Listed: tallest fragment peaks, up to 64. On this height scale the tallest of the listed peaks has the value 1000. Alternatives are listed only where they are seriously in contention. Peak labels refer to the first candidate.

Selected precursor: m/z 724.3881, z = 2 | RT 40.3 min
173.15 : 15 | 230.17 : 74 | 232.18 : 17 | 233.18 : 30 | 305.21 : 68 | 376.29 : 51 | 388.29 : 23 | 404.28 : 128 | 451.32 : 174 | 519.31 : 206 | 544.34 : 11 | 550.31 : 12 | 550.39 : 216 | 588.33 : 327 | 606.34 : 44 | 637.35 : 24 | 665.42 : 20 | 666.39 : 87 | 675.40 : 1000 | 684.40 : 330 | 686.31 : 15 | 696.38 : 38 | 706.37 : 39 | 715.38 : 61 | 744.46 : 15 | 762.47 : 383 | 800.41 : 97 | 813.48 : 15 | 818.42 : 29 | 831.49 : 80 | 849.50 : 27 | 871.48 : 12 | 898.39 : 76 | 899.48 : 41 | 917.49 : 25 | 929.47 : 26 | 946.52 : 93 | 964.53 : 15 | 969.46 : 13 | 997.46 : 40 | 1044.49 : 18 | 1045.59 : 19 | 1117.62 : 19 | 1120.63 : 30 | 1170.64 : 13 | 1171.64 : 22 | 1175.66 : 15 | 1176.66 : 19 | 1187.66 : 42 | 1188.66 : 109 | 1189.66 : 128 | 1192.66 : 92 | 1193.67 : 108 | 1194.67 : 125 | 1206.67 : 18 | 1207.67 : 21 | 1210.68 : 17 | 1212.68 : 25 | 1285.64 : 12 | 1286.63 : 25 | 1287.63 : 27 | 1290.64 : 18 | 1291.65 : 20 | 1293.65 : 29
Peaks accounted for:
451.32  y(1)
550.39  y(2)
665.42  y(3)
762.47  y(4)
929.47  y(5)
1044.49  y(6)
404.28  b(1)
519.31  b(2)
686.31  b(3)
898.39  b(5)
997.46  b(6)
744.46  y(4)-H2O
831.49  y(5)-H3PO4
946.52  y(6)-H3PO4
588.33  b(3)-H3PO4
800.41  b(5)-H3PO4
899.48  b(6)-H3PO4
376.29  a(1)
969.46  a(6)
675.40  p-H3PO4++
715.38  p-H2O++
305.21  cleaved tag
Likeliest peptide: [+304.2071]-VDS[+79.9663]PDVK[+304.2071] - 0.99
Modified residues: a TMTpro tag on the N-terminus, phosphorylation on S3 and a TMTpro tag on K7 | Chemical formula: C48[13C]14H105N10[15N]4O22P | Calculated monoisotopic mass: 1446.7617 Da | Cleavages seen: 6 of 6 | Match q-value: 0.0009 | From protein: Hepatoma-derived growth factor-related protein 2 (HDGFL2, Q7Z4V5)

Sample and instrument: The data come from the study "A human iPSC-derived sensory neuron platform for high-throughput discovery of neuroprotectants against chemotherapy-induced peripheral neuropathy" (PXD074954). Origin (species): Homo sapiens. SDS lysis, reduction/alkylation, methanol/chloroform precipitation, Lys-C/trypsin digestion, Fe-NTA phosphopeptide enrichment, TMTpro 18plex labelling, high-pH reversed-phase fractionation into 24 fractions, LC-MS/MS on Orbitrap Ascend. Experimental condition: run type: fraction series; extract: Fe-NTA phosphopeptide enrichment; fraction: 2. Digestion was done with trypsin. Spectra from Orbitrap Ascend, fragmentation method HCD.